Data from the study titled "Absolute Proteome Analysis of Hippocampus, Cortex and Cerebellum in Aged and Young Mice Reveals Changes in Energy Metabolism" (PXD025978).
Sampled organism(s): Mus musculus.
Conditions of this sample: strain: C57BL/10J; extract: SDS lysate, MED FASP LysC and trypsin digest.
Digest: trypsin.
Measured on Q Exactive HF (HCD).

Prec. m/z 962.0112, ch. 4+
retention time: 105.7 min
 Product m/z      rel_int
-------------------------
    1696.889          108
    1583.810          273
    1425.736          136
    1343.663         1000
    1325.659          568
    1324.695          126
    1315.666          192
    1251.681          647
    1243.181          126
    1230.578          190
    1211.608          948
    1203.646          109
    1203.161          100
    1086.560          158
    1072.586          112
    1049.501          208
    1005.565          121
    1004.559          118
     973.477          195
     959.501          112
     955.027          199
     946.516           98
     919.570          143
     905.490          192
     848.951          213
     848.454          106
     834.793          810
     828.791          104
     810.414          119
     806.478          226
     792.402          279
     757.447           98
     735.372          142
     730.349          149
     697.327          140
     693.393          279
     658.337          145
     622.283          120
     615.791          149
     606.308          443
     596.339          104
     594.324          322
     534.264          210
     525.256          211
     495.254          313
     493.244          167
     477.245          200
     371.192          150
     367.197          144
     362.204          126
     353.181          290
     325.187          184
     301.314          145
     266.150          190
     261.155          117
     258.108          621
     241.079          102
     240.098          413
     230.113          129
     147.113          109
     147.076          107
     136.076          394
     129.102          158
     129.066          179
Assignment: EQIYDVYRYLPPATQVVLISATLPHEILEMTNK
P(correct): 99%
Next best: -
Monoisotopic mass: 3844.0121 Da | Cleavages seen: 20 of 32 | Measured neutral mass: 3844.016 Da | Stretches of unproven order: E1-Q2, Y4-Y9, P12-Q15, S20-A21, P24-E26
Fragment assignments: {"129.102": "y1-H2O", "136.076": "Y immonium", "147.113": "y1", "230.113": "a2", "240.098": "b2-H2O", "241.079": "b2-NH3", "258.108": "b2", "261.155": "y2", "266.150": "internal-PPA", "353.181": "b3-H2O", "362.204": "y3", "367.197": "internal-PPAT", "371.192": "b3", "477.245": "internal-LPHE", "493.244": "y4", "495.254": "internal-PPATQ", "525.256": "b8-H2O^2", "534.264": "internal-DVYR", "594.324": "internal-PPATQV", "596.339": "internal-PATQVV", "606.308": "y10^2", "615.791": "b9^2", "622.283": "y5", "735.372": "y6", "792.402": "y14^2", "834.793": "y23^3", "848.454": "y7", "848.951": "y15^2", "905.490": "y16^2", "946.516": "y17-NH3^2", "955.027": "y17^2", "1004.559": "y18^2", "1049.501": "b8-H2O", "1203.161": "y22^2", "1211.608": "y10", "1230.578": "b9", "1243.181": "y23-NH3^2", "1251.681": "y23^2", "1315.666": "a10", "1324.695": "y11", "1325.659": "b10-H2O", "1343.663": "b10", "1425.736": "y12", "1583.810": "y14", "1696.889": "y15"}